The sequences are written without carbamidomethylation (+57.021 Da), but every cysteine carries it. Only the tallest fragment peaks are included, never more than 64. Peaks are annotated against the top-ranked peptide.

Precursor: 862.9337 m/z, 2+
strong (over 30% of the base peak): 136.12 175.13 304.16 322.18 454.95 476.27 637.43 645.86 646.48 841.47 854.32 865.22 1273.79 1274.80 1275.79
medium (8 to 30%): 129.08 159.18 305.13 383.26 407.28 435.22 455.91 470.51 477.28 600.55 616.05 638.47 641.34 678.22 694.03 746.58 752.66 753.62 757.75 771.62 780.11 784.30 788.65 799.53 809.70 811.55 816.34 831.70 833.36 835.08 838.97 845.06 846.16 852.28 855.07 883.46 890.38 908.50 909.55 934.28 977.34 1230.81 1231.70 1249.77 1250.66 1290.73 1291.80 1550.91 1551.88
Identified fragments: 175.13 [y1], 304.16 [y2], 476.27 [y4], 908.50 [y7], 454.95 [y7++], 1290.73 [y11], 645.86 [y11++], 159.18 [b2], 322.18 [b3], 435.22 [b4], 1249.77 [b11], 1550.91 [b14], 799.53 [b8-H2O], 1231.70 [b11-H2O], 407.28 [a4], 854.32 [precursor-H2O++], 136.12 [immonium Y], 477.28 [y4 13C], 1250.66 [b11 13C], 1291.80 [y11 13C], 1551.88 [b14 13C]
ID: ASYIPGLDRFEATER (confidence 99%)
Calculated mass: 1723.8529 Da; Error: -0.1 ppm; Bonds covered: 7 of 14; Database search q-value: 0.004; Precursor neutral mass: 1723.853 Da; Residues whose order the peaks leave open: A1-S2, P5-D8, R9-E11, A12-T13

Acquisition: Sample source (organism): Toxoplasma gondii. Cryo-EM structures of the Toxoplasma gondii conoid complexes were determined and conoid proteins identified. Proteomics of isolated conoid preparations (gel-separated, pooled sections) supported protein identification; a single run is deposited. Digested with trypsin. Measured on Orbitrap Eclipse. MS2 resolution: low (0.5 m/z tolerance).